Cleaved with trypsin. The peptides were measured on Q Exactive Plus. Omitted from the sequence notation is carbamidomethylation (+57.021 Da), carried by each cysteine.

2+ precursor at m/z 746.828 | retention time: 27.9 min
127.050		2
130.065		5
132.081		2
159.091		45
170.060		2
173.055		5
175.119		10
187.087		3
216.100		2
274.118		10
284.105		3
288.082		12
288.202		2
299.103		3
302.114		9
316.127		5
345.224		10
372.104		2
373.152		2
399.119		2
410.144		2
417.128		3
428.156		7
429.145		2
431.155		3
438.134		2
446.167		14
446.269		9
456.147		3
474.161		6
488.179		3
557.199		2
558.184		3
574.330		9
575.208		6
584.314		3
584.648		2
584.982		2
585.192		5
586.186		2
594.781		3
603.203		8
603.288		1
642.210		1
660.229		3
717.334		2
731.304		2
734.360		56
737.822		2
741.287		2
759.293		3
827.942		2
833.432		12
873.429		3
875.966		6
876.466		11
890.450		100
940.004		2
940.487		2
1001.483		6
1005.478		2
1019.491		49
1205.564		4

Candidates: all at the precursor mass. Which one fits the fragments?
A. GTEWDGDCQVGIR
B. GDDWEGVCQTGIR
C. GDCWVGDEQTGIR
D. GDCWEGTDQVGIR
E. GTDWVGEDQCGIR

Select B (GDDWEGVCQTGIR). Match counts for b and y ions: 3 for A, 17 for B, 6 for C, 4 for D and 3 for E.

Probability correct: 0.99
Labelled peaks: y1 (175.119) | y2 (288.202) | y3 (345.224) | y4 (446.269) | y5 (574.330) | y6 (734.360) | y7 (833.432) | y8 (890.450) | y9 (1019.491) | y10 (1205.564) | y10^2 (603.288) | b2 (173.055) | b3 (288.082) | b4 (474.161) | b5 (603.203) | b6 (660.229) | b7 (759.293) | y6-17 (717.334) | y8-17 (873.429) | y9-18 (1001.483) | y10-17^2 (594.781) | b4-18 (456.147) | b5-18 (585.192) | b6-18 (642.210) | b7-18 (741.287) | a4 (446.167) | a5 (575.208) | precursor-18^2 (737.822) | int. DW-28 (274.118) | int. DW (302.114) | int. WE (316.127) | int. WEG (373.152) | int. DWE (431.155) | int. DWEG (488.179) | W immonium (159.091)